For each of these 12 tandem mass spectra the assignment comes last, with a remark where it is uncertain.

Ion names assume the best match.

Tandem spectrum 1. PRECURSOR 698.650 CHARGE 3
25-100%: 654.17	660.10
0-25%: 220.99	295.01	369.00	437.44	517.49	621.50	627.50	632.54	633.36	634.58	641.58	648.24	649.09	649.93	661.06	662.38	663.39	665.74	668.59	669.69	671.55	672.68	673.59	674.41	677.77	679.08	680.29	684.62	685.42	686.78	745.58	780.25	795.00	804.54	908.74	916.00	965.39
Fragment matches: 632.54 is y5; 633.36 is y5 M+1
ID: QRSASQS(+79.97)S(+79.97)LDKLDQELK picked at isotope +1, 0.15; alternatively QRS(+79.97)ASQSS(+79.97)LDKLDQELK picked at isotope +1, 0.10; alternatively QRSAS(+79.97)QSS(+79.97)LDKLDQELK picked at isotope +1, 0.10; alternatively QRS(+79.97)AS(+79.97)QSSLDKLDQELK picked at isotope +1, 0.10
Localization is not certain.

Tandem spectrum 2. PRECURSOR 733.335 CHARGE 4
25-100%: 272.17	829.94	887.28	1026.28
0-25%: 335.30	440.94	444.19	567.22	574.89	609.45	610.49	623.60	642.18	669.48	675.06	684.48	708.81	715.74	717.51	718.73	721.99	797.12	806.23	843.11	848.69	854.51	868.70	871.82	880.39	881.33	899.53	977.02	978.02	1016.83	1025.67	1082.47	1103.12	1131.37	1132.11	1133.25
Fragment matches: 272.17 is y2; 335.30 is y7^2; 440.94 is y10^2; 444.19 is y4; 574.89 is b10-H3PO4^2; 669.48 is y7; 797.12 is b23-H3PO4^3; 829.94 is b23^3; 871.82 is b15-H3PO4^2; 880.39 is y10; 887.28 is b25^3; 977.02 is b17-H3PO4^2; 1025.67 is b18-H3PO4^2; 1026.28 is b17^2; 1082.47 is b20-H3PO4^2; 1103.12 is b19^2; 1131.37 is b21-H3PO4^2 or b20^2
ID: SFS(+79.97)PKS(+79.97)PLELGEKLS(+79.97)PLPGGPGAGDPR, 0.65; alternatively S(+79.97)FS(+79.97)PKSPLELGEKLS(+79.97)PLPGGPGAGDPR, 0.10; alternatively S(+79.97)FSPKS(+79.97)PLELGEKLS(+79.97)PLPGGPGAGDPR, 0.10
Localization is not certain.
Taxon: Mus musculus

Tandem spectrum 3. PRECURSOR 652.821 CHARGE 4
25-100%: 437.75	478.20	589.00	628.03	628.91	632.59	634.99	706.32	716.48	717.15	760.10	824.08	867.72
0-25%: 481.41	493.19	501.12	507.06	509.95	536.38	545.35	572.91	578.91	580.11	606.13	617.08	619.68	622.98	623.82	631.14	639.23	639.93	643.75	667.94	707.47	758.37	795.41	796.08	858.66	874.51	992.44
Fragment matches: 437.75 is b8^2; 478.20 is y13^3; 481.41 is b9^2; 509.95 is b10^2; 545.35 is b11^2; 578.91 is y17^3; 589.00 is b12^2; 634.99 is y19^3; 667.94 is y12^2; 706.32 is b6; 707.47 is b6 M+1; 716.48 is y13^2; 760.10 is y14^2; 795.41 is y15^2; 824.08 is y16^2; 867.72 is y17^2; 874.51 is b8; 992.44 is y8
ID: VNHEPEPASGASPGATIPKS(+79.97)PSQLR picked at isotope +1, 0.70; alternatively VNHEPEPASGASPGATIPKSPS(+79.97)QLR picked at isotope +1, 0.15
Localization is not certain.
Taxon: Mus musculus

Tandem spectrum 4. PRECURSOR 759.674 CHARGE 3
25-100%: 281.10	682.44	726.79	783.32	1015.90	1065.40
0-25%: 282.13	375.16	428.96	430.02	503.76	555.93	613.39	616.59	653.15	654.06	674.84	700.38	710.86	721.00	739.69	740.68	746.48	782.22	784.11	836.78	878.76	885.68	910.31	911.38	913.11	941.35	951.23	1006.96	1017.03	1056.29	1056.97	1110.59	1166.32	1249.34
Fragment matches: 375.16 is y3; 555.93 is y9^2; 653.15 is y5; 674.84 is b13-H2O^2; 682.44 is y12^2; 726.79 is prec-H3PO4^3; 739.69 is y13^2; 782.22 is y6; 783.32 is y14^2; 836.78 is b16-H3PO4^2; 885.68 is b16^2; 910.31 is y7; 911.38 is y7 M+1; 913.11 is b8; 951.23 is b17^2; 1006.96 is b18-H2O^2; 1015.90 is b18^2; 1056.29 is b19-H2O^2; 1065.40 is b19^2; 1166.32 is b11; 1249.34 is b12-H2O
ID: SLDS(+79.97)DLSDGPVTVQEFMEVK picked at isotope +1, 0.45; alternatively S(+79.97)LDSDLSDGPVTVQEFMEVK picked at isotope +1, 0.40
Localization is not certain.
Taxon: Mus musculus

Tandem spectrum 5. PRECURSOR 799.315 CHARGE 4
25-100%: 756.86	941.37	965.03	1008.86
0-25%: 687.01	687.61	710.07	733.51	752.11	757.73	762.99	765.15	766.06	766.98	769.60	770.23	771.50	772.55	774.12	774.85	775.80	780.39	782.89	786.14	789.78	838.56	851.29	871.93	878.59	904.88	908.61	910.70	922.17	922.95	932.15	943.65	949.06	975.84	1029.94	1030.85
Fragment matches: 756.86 is y17^3; 766.06 is b15-H3PO4^2; 922.17 is y22^3; 941.37 is y23^3; 965.03 is y24^3; 1008.86 is y25^3
ID: GLMAGGRPEGQYS(+79.97)EDEDTDT(+79.97)EEYREAK picked at isotope +1, 0.15; alternatively GLMAGGRPEGQYS(+79.97)EDEDT(+79.97)DTEEYREAK picked at isotope +1, 0.15; alternatively GLMAGGRPEGQYSEDEDT(+79.97)DT(+79.97)EEYREAK picked at isotope +1, 0.10; alternatively GLMAGGRPEGQYSEDEDT(+79.97)DTEEY(+79.97)REAK picked at isotope +1, 0.05
Localization is not certain.

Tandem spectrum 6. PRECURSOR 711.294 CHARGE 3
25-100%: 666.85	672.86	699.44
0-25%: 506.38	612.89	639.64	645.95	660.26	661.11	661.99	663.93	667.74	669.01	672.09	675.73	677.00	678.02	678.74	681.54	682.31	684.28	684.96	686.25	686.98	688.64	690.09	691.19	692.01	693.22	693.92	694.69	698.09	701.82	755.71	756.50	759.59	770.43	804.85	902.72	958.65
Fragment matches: nothing assigned
ID: unidentified

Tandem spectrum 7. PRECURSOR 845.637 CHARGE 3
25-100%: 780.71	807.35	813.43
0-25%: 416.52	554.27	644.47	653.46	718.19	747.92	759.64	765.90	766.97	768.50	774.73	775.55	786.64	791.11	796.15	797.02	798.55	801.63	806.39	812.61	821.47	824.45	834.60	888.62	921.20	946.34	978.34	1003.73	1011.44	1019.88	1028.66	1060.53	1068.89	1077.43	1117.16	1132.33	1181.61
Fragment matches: 554.27 is b8^2; 644.47 is y5; 653.46 is b10-H3PO4^2; 813.43 is prec-H3PO4^3; 824.45 is b12^2; 946.34 is b14^2; 978.34 is b7; 1011.44 is b16-H3PO4^2; 1060.53 is b16^2; 1117.16 is b17^2
ID: RRTS(+79.97)S(+79.97)DDES(+79.97)EEDEDDLLQR, 0.50; alternatively RRT(+79.97)SS(+79.97)DDES(+79.97)EEDEDDLLQR, 0.20; alternatively RRT(+79.97)S(+79.97)SDDES(+79.97)EEDEDDLLQR, 0.20
Localization is not certain.
Taxon: Mus musculus

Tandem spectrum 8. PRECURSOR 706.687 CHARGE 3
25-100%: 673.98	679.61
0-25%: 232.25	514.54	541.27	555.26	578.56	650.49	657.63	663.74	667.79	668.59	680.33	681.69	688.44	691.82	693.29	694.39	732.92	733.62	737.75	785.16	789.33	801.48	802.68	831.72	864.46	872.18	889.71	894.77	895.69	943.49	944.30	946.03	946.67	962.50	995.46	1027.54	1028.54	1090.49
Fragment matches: 232.25 is y2; 514.54 is y9^2; 541.27 is y5; 555.26 is b5-H3PO4; 578.56 is y10^2; 673.98 is prec-H3PO4^3; 801.48 is y7; 864.46 is b8-H3PO4; 889.71 is y16-H3PO4^2; 894.77 is b16-H3PO4^2; 943.49 is b16^2; 944.30 is b8-H2O; 946.03 is y17-H3PO4^2; 962.50 is b8; 1027.54 is y9; 1028.54 is y9 M+1; 1090.49 is b9
ID: KLDES(+79.97)PVLKPEFIGHDGR picked at isotope +1, 0.90
Matched intensity: 58%
Bond coverage: 5 of 17
Taxon: Mus musculus

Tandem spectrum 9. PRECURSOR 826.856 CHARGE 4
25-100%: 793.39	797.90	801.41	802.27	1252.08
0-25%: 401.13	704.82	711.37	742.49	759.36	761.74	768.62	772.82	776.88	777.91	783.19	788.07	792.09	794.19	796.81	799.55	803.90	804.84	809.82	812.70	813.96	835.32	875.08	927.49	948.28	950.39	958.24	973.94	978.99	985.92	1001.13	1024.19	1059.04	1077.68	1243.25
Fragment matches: 401.13 is y8^2; 793.39 is y22-H2O^3; 799.55 is y22^3; 801.41 is y8; 802.27 is prec-H3PO4^4; 813.96 is y16-H3PO4^2; 1059.04 is b18^2; 1252.08 is b21^2
ID: QDIT(+79.97)QLEESIRADT(+79.97)PSGDEQEPNGALDSK picked at isotope +1, 0.15; alternatively QDITQLEES(+79.97)IRADT(+79.97)PSGDEQEPNGALDSK picked at isotope +1, 0.15; alternatively QDIT(+79.97)QLEESIRADTPS(+79.97)GDEQEPNGALDSK picked at isotope +1, 0.15; alternatively QDITQLEES(+79.97)IRADTPS(+79.97)GDEQEPNGALDSK picked at isotope +1, 0.15
Localization is not certain.

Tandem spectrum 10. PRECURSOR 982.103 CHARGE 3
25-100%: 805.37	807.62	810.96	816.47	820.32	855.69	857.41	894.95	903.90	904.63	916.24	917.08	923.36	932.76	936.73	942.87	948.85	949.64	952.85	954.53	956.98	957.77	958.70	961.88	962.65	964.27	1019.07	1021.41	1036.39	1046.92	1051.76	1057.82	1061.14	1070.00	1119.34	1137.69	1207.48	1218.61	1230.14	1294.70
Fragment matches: 805.37 is y7; 810.96 is y16-H2O^2; 820.32 is y16^2 or b19-H3PO4^2; 855.69 is y17^2; 903.90 is y18^2; 954.53 is y19^2; 961.88 is b21^2; 1021.41 is y9; 1036.39 is b11; 1046.92 is y22^2; 1070.00 is b23^2; 1207.48 is y11; 1218.61 is b26^2; 1294.70 is y12
ID: HSS(+79.97)TGDSVGGATPATGSVSGESEPEATFLK picked at isotope +1, 0.30; alternatively HS(+79.97)STGDSVGGATPATGSVSGESEPEATFLK picked at isotope +1, 0.30; alternatively HSSTGDS(+79.97)VGGATPATGSVSGESEPEATFLK picked at isotope +1, 0.20; alternatively HSST(+79.97)GDSVGGATPATGSVSGESEPEATFLK picked at isotope +1, 0.10
Localization is not certain.
Taxon: Mus musculus

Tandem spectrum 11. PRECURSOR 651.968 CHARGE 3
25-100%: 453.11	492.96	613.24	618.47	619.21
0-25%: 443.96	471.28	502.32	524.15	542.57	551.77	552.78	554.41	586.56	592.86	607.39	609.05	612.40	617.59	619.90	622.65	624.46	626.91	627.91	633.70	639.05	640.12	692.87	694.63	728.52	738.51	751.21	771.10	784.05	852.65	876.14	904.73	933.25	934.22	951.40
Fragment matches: 443.96 is y8-H2O^2; 453.11 is y8^2; 471.28 is b5-H3PO4; 502.32 is y9^2; 607.39 is y5; 619.21 is prec-H3PO4^3; 692.87 is y12^2; 728.52 is y13^2; 751.21 is b7-H3PO4; 904.73 is y8; 951.40 is b9-H3PO4
ID: S(+79.97)DSQAS(+79.97)LTVPLSPHVVR picked at isotope +1, 0.25; alternatively SDS(+79.97)QASLTVPLS(+79.97)PHVVR picked at isotope +1, 0.20; alternatively SDS(+79.97)QAS(+79.97)LTVPLSPHVVR picked at isotope +1, 0.15; alternatively S(+79.97)DSQASLTVPLS(+79.97)PHVVR picked at isotope +1, 0.10
Localization is not certain.

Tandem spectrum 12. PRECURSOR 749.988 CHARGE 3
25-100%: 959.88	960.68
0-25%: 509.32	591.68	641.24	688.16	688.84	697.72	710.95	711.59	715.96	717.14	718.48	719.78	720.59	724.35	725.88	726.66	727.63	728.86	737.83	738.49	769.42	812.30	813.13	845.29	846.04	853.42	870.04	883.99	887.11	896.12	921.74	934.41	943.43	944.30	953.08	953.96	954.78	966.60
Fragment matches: 509.32 is y4; 717.14 is prec-H3PO4^3; 718.48 is y13^2; 724.35 is y6; 812.30 is b7; 813.13 is b7 M+1; 853.42 is y7; 870.04 is b16^2; 896.12 is y16^2; 966.60 is y8
ID: SDSS(+79.97)PEENGQAVLENTFSQK picked at isotope +1, 0.55; alternatively S(+79.97)DSSPEENGQAVLENTFSQK picked at isotope +1, 0.20; alternatively SDS(+79.97)SPEENGQAVLENTFSQK picked at isotope +1, 0.15
Localization is not certain.
Taxon: Mus musculus

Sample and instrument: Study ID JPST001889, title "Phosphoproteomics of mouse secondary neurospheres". Species: Mus musculus. The sample was digested using trypsin. Instrument used: LTQ Orbitrap. The fragment scans are low resolution (about ±0.5 m/z).